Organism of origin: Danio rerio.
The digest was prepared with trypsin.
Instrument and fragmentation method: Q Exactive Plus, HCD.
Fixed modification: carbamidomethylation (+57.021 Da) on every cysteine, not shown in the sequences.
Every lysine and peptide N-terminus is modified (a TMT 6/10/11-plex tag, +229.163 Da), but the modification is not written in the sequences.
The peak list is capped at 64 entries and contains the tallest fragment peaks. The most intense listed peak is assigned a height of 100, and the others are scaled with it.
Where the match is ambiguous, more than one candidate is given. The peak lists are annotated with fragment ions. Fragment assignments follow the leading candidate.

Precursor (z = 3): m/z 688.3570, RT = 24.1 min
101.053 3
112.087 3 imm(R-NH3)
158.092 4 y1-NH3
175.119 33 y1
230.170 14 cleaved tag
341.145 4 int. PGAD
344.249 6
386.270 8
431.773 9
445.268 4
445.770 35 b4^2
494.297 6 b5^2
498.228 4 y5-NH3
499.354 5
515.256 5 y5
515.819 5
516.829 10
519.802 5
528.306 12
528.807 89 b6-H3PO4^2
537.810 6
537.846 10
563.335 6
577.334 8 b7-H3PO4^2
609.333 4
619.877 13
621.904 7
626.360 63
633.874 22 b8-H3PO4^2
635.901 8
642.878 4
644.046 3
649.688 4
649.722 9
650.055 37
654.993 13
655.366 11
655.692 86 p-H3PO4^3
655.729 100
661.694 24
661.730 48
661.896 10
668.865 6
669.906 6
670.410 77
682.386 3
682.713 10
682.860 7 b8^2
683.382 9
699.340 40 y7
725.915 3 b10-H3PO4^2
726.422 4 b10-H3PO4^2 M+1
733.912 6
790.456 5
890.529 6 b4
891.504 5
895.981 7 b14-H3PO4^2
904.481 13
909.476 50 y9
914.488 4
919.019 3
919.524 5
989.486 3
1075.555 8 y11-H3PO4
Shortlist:
- SSKEPS(ph)PIPSPGADR, very high
Mods: phosphorylation on S6 | Monoisotopic mass: 2062.0502 Da | Error: -0.5 ppm | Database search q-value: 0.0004 | Protein match: Spectrin beta chain (sptbn1, A0AB13A3L2) | Location: 2068-2082 | Protein's organism: Danio rerio | Observed mass: 2062.049 Da